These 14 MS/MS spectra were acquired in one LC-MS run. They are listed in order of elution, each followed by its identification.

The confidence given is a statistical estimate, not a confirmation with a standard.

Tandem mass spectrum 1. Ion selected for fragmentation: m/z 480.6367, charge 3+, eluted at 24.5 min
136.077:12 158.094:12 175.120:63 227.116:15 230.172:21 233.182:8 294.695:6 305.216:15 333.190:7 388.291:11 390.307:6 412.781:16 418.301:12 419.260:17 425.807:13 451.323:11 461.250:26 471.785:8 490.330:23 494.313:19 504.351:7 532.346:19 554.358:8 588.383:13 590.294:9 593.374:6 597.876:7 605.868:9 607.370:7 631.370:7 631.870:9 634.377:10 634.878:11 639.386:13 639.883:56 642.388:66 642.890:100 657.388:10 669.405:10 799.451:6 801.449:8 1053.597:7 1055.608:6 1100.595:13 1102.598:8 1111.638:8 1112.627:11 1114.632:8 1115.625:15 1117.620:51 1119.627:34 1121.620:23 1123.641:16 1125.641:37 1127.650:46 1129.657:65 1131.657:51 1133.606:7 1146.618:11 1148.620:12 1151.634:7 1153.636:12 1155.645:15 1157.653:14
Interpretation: [TMTpro]-IK[TMTpro]EQSAR
Est. probability: 0.99
Marked peaks:
y(1)-NH3 158.09
y(1) 175.12
tag ion 305.22
y(3) 333.19
a(1) 390.31
b(1) 418.30
b(2)^2+ 425.81
y(4) 461.25
b(3)^2+ 490.33
b(4)^2+ 554.36
y(5) 590.29
b(5)^2+ 597.88

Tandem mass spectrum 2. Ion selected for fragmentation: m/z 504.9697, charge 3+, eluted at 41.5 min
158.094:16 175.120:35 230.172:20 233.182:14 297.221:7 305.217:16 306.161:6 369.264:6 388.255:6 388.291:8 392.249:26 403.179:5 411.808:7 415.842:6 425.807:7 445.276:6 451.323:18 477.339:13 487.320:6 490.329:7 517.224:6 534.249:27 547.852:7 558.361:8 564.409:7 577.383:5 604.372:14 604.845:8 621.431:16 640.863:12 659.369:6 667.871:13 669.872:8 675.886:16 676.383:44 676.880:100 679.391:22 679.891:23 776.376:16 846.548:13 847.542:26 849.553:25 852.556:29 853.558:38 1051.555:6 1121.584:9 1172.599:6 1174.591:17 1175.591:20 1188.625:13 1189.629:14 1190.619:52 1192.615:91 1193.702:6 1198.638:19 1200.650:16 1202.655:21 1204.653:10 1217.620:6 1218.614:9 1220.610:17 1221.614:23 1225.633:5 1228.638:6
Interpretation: [TMTpro]-K[TMTpro]LENNMR
Est. probability: 0.90
Marked peaks:
y(1)-NH3 158.09
y(1) 175.12
tag ion 305.22
y(2) 306.16
b(1)^2+ 369.26
y(3)-NH3 403.18
b(2)^2+ 425.81
b(3)^2+ 490.33
y(4)-NH3 517.22
y(4) 534.25
b(5)^2+ 604.37
y(6) 776.38

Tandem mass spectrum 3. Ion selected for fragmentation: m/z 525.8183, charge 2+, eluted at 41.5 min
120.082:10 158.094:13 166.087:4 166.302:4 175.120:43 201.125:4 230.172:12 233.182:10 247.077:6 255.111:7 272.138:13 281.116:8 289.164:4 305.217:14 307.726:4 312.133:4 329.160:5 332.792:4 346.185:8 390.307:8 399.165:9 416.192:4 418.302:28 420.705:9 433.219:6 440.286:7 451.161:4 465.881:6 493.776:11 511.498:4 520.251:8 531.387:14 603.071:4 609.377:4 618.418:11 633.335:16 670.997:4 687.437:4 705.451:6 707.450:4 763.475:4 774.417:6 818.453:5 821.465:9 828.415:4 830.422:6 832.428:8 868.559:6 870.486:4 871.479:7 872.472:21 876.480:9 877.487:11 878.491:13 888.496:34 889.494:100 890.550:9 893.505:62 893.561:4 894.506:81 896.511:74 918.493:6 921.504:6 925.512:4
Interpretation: [TMTpro]-LLSSGNR
Est. probability: 0.99
Marked peaks:
y(1)-NH3 158.09
y(1) 175.12
y(2)-NH3 272.14
y(2) 289.16
tag ion 305.22
y(3)-NH3 329.16
y(3) 346.19
a(1) 390.31
y(4)-NH3 416.19
b(1) 418.30
y(4) 433.22
y(5) 520.25
b(2) 531.39
b(3) 618.42
y(6) 633.34
b(4)-H2O 687.44
b(4) 705.45

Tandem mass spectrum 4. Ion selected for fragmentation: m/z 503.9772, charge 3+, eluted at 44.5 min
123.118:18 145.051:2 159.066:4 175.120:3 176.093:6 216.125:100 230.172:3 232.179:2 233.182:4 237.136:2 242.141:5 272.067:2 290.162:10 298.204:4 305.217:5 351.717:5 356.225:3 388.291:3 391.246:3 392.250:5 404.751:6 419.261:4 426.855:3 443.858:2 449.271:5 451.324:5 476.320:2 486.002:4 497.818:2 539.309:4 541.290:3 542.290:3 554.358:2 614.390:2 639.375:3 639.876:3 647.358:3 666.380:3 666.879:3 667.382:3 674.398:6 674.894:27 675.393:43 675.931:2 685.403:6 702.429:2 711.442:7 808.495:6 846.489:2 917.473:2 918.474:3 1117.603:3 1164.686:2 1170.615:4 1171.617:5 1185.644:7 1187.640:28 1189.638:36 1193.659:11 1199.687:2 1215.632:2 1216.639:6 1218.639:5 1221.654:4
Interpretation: [TMTpro]-SGPRPPYK[TMTpro]
Est. probability: 0.90
Marked peaks:
tag ion 305.22
b(4)^2+ 351.72
y(3)^2+ 356.23
b(1) 392.25
y(4)^2+ 404.75
b(2) 449.27
y(1) 451.32
y(2) 614.39
b(4)-NH3 685.40
b(4) 702.43
y(3) 711.44
y(4) 808.50

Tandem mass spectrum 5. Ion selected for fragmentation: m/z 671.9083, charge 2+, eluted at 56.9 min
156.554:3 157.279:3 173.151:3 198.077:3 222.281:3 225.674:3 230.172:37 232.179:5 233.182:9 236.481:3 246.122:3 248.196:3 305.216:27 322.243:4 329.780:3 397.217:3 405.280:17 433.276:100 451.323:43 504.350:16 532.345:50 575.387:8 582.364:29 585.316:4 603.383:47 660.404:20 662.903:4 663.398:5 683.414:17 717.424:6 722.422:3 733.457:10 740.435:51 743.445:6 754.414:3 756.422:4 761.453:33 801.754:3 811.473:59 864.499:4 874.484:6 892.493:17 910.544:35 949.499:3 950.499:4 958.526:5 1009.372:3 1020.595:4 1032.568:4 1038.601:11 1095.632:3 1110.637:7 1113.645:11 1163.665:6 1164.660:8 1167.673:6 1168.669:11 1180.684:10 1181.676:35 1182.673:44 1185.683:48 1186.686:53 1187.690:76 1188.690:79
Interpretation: [TMTpro]-QVAGTMK[TMTpro]
Est. probability: 0.99
Marked peaks:
tag ion 305.22
a(1) 405.28
b(1) 433.28
y(1) 451.32
a(2) 504.35
b(2) 532.35
a(3) 575.39
y(2) 582.36
b(3) 603.38
b(4) 660.40
precursor-H2O^2+ 662.90
precursor-NH3^2+ 663.40
y(3) 683.41
y(4)-H2O 722.42
a(5) 733.46
y(4) 740.44
b(5)-H2O 743.45
b(5) 761.45
y(5) 811.47
a(6) 864.50
b(6)-H2O 874.48
b(6) 892.49
y(6) 910.54

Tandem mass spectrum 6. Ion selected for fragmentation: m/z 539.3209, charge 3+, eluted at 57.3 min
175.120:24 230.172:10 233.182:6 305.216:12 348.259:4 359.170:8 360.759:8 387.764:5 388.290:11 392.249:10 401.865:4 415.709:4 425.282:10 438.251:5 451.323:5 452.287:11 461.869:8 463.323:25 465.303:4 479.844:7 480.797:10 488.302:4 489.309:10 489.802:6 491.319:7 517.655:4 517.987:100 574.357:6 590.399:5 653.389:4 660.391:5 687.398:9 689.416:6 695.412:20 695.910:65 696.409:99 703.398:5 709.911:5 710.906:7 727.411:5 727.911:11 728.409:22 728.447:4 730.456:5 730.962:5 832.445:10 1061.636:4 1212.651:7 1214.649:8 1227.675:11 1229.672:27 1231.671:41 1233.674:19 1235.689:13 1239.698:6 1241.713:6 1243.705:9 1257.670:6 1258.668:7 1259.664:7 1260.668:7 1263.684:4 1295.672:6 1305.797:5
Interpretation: [TMTpro]-SVM[Oxidation]EELK[TMTpro]R
Est. probability: 0.90
Marked peaks:
y(1) 175.12
tag ion 305.22
y(3)^2+ 360.76
b(1) 392.25
y(4)^2+ 425.28
a(2) 463.32
y(5)-H2O^2+ 480.80
y(5)^2+ 489.80
b(2) 491.32
precursor-CH4SO^3+ 517.99
b(3)-CH4SO 574.36
y(2)-NH3 590.40
b(4)-CH4SO 703.40
b(5)-CH4SO 832.45
y(6)-CH4SO 1061.64

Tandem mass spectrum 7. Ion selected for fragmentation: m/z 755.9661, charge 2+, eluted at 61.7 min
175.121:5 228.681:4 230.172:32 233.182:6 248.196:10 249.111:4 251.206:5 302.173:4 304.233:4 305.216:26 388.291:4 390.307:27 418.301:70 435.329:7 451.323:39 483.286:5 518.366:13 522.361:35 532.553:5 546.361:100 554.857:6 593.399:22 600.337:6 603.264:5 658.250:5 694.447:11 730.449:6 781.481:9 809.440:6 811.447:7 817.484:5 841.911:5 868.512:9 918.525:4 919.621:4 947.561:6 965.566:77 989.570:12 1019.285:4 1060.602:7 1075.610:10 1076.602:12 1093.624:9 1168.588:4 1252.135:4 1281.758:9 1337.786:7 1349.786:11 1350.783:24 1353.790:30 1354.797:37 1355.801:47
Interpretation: [TMTpro]-LQPSSTAAK[TMTpro]
Est. probability: 0.99
Marked peaks:
tag ion 305.22
a(1) 390.31
b(1) 418.30
y(1) 451.32
y(7)^2+ 483.29
a(2) 518.37
y(2) 522.36
b(2) 546.36
y(3) 593.40
y(4) 694.45
b(4) 730.45
y(5) 781.48
b(5) 817.48
y(6) 868.51
b(6) 918.53
y(7)-H2O 947.56
y(7) 965.57
b(7) 989.57
b(8) 1060.60
y(8)-H2O 1075.61
y(8)-NH3 1076.60
y(8) 1093.62

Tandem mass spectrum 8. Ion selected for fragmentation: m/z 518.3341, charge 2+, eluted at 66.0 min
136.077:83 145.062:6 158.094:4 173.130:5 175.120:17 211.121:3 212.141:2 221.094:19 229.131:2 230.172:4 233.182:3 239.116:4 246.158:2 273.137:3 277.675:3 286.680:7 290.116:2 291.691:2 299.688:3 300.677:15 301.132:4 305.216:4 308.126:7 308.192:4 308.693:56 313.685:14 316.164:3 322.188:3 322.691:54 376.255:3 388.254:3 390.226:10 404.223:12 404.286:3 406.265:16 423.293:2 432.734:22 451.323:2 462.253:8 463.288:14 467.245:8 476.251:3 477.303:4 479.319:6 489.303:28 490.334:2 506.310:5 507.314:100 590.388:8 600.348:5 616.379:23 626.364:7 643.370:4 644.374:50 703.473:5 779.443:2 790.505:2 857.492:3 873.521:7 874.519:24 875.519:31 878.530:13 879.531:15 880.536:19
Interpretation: [TMTpro]-ATLLSAR
Est. probability: 0.90
Marked peaks:
y(1)-NH3 158.09
y(1) 175.12
y(2)-NH3 229.13
y(2) 246.16
tag ion 305.22
y(3)-NH3 316.16
b(1) 376.26
b(2) 477.30
b(3) 590.39
b(4) 703.47
b(5) 790.51

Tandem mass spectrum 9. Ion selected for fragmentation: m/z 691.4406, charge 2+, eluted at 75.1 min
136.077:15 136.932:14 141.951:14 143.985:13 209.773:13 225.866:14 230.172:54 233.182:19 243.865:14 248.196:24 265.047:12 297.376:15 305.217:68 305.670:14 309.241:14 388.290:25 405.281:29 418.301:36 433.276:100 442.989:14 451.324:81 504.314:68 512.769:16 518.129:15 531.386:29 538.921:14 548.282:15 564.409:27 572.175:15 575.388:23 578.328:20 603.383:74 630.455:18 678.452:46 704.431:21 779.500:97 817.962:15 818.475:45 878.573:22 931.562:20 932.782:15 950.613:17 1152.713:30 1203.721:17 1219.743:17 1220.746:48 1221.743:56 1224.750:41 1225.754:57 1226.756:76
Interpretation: [TMTpro]-QAVTNLK[TMTpro]
Est. probability: 0.99
Marked peaks:
tag ion 305.22
a(1) 405.28
b(1) 433.28
y(1) 451.32
b(2) 504.31
y(2) 564.41
a(3) 575.39
b(3) 603.38
y(3) 678.45
b(4) 704.43
y(4) 779.50
b(5) 818.48
y(5) 878.57
b(6) 931.56

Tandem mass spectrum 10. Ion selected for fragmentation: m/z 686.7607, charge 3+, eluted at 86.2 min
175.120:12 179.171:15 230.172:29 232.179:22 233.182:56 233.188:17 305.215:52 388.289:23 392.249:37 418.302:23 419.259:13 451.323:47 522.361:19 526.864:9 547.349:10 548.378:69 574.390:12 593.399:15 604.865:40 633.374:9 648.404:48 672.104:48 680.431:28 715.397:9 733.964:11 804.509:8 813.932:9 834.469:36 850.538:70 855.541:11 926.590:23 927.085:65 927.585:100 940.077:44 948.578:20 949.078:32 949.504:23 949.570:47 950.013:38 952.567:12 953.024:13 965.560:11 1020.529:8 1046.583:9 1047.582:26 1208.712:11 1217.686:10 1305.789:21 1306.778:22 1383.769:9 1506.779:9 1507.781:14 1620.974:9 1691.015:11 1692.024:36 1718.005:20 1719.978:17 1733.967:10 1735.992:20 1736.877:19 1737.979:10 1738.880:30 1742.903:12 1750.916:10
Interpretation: [TMTpro]-NLK[TMTpro]EDGISAAK[TMTpro]
Est. probability: 0.90
Marked peaks:
tag ion 305.22
b(1) 419.26
y(1) 451.32
y(2) 522.36
b(4)^2+ 547.35
y(3) 593.40
b(5)^2+ 604.87
b(6)^2+ 633.37
y(4) 680.43
y(6) 850.54
y(7) 965.56
b(5) 1208.71

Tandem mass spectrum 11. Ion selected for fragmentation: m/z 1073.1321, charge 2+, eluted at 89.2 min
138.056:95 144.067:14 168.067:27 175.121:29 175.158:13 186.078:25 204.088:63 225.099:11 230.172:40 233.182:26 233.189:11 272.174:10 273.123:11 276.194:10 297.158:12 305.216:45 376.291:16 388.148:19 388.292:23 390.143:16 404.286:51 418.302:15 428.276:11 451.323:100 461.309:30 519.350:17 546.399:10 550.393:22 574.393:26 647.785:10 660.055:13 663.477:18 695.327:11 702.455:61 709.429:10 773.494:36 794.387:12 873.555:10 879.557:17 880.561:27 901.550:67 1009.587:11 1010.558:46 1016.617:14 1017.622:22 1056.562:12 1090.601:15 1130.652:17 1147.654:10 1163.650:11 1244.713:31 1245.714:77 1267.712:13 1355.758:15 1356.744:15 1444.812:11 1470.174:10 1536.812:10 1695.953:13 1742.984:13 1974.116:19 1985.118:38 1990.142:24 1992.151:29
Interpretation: [TMTpro]-VGLQAQPMHSELVK[TMTpro]
Est. probability: 0.99
Marked peaks:
int(AQP) 297.16
tag ion 305.22
a(1) 376.29
b(1) 404.29
y(1) 451.32
b(2) 461.31
a(3) 546.40
y(2) 550.39
b(3) 574.39
y(3) 663.48
int(PMHSEL) 695.33
b(4) 702.46
b(5) 773.49
a(6) 873.56
y(5) 879.56
b(6) 901.55
y(6) 1016.62
y(7) 1147.65
y(8) 1244.71
y(9)-NH3 1355.76

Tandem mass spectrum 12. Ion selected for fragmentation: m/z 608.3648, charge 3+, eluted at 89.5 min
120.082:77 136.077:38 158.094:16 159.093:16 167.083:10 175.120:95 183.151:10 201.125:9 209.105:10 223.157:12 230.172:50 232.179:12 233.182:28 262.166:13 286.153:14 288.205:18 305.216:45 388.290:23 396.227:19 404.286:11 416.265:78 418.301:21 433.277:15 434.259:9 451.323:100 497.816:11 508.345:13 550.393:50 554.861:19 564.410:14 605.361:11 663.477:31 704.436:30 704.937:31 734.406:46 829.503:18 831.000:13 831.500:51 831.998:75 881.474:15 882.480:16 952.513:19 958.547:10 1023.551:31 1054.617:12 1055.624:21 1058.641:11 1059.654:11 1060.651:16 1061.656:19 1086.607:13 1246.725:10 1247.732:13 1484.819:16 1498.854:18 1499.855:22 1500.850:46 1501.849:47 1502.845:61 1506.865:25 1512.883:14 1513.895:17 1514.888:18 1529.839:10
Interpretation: [TMTpro]-QTAEFAAHLVK[TMTpro]
Est. probability: 0.99
Marked peaks:
immonium F 120.08
tag ion 305.22
b(1) 433.28
y(1) 451.32
y(2) 550.39
b(3) 605.36
y(3) 663.48
b(4) 734.41
b(5) 881.47
b(5) M+1 882.48
b(6) 952.51
b(7) 1023.55

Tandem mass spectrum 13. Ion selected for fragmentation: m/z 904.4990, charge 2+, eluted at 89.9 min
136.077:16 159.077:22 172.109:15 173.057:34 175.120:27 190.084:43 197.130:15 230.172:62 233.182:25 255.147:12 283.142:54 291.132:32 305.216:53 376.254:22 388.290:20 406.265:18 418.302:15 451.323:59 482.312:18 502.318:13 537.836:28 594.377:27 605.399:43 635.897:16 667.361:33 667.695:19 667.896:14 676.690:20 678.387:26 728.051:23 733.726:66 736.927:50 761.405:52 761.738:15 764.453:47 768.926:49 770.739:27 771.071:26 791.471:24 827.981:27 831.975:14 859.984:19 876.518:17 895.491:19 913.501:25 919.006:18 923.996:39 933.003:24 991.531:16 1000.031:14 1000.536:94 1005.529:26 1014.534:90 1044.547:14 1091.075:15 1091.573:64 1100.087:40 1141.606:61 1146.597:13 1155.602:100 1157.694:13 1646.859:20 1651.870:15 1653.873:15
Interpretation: [TMTpro]-TVSFSSMPSEK[TMTpro]
Est. probability: 0.90
Marked peaks:
tag ion 305.22
b(1) 406.27
y(1) 451.32
y(4) 764.45
y(5) 895.49
b(6) 913.50
b(7) 1044.55
b(8) 1141.61

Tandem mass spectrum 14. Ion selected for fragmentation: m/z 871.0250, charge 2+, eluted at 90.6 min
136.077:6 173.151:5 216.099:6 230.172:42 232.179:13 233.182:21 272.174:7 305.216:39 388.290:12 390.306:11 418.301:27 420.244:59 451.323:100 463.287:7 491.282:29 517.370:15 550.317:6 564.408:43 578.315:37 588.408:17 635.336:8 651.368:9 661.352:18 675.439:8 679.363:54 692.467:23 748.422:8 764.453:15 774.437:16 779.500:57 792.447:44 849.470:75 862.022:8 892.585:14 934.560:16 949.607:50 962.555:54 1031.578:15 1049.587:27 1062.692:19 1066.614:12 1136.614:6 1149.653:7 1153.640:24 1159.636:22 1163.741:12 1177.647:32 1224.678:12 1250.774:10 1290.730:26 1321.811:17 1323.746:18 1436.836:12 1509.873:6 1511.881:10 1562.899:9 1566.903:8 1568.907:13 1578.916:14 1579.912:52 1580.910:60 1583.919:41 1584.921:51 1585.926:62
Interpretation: [TMTpro]-DASTLGLSQIK[TMTpro]
Est. probability: 0.99
Marked peaks:
int(SQ) 216.10
tag ion 305.22
b(1) 420.24
y(1) 451.32
a(2) 463.29
b(2) 491.28
a(3) 550.32
y(2) 564.41
b(3) 578.32
a(4) 651.37
b(4)-H2O 661.35
y(3)-NH3 675.44
b(4) 679.36
y(3) 692.47
a(5) 764.45
b(5)-H2O 774.44
y(4) 779.50
b(5) 792.45
b(6) 849.47
precursor-H2O^2+ 862.02
y(5) 892.59
a(7) 934.56
y(6) 949.61
b(7) 962.56
b(8)-H2O 1031.58
b(8) 1049.59
y(7) 1062.69
a(9) 1149.65
b(9)-H2O 1159.64
y(8) 1163.74
b(9) 1177.65
y(9) 1250.77
b(10) 1290.73
y(10) 1321.81

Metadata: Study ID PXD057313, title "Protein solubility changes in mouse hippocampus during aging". The sample was sourced from Mus musculus. Sample conditions: run type: fraction series; material: hippocampus; fraction: 6. The peptides come from proteins digested with trypsin. The measurements used Orbitrap Exploris 480 as the mass spectrometer and HCD for fragmentation.